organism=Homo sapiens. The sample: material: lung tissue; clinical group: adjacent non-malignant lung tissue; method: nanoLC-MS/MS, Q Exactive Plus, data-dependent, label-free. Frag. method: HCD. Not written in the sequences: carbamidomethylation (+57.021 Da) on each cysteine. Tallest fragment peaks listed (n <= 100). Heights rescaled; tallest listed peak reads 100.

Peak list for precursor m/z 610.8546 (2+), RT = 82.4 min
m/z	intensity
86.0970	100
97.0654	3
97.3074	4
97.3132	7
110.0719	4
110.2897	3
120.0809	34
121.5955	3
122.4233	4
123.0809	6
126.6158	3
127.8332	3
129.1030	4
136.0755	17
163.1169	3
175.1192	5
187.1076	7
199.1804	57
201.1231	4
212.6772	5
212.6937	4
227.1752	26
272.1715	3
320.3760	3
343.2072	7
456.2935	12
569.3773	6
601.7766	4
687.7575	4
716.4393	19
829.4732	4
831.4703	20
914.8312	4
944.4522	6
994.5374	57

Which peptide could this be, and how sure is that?
LIYDFILAPR - 99%

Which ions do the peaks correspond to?
175.1192  y1
272.1715  y2
343.2072  y3
456.2935  y4
569.3773  y5
716.4393  y6
831.4703  y7
994.5374  y8
227.1752  b2
199.1804  a2
86.0970  L/I immonium
120.0809  F immonium
136.0755  Y immonium